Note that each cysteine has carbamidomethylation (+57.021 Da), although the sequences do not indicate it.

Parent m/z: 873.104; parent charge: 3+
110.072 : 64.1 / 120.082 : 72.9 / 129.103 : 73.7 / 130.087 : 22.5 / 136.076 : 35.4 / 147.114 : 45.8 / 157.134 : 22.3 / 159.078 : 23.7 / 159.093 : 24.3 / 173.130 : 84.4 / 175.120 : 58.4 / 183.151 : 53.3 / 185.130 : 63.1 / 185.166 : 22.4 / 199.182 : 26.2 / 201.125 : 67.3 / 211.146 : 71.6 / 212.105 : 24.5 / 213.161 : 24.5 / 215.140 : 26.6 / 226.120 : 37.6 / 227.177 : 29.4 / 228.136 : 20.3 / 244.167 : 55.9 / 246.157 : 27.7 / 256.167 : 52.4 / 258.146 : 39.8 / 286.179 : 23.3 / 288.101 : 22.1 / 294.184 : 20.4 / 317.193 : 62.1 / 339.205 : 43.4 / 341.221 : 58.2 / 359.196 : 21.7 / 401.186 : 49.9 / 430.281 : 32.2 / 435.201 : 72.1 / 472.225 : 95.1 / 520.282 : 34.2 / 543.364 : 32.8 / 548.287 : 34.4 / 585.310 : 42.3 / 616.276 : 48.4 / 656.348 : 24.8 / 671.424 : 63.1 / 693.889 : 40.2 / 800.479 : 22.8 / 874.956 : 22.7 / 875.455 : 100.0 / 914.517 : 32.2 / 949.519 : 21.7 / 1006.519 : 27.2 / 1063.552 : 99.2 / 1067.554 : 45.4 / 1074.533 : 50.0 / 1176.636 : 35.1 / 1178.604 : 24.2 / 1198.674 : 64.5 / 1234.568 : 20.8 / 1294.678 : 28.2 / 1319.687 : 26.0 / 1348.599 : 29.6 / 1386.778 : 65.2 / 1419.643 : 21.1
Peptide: LAALTPGFAGADIANCCNEGALIAAR (99%)
Modifications: only the fixed ones
Intensity explained: 29%
Bond coverage: 14 of 25
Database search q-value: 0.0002
Stretches of unproven order: L1-A2, L4-I13, G20-A21
Fragment annotation: 120.08 -> Imm-F | 157.13 -> a2 | 175.12 -> y1 | 185.13 -> b2 | 246.16 -> y2 | 256.17 -> b3 | 286.18 -> internal ALT | 317.19 -> y3 | 430.28 -> y4 | 543.36 -> y5 | 671.42 -> y7 | 800.48 -> y8 | 914.52 -> y9 | 1067.55 -> b12-H2O | 1074.53 -> y10 | 1198.67 -> b13 | 1234.57 -> y11 | 1348.60 -> y12 | 1419.64 -> y13
Another precursor seems to contribute: SIGTPLIGGPFTLQDTK [z=2] - 147.11 -> y1 | 201.13 -> b2 | 258.15 -> b3 | 359.20 -> b4 | 1006.52 -> y9 | 1063.55 -> y10 | 1176.64 -> y11 | 1386.78 -> y13

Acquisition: Derived from Candida albicans. The digesting enzyme was trypsin. These are HCD spectra acquired on LTQ Orbitrap Elite.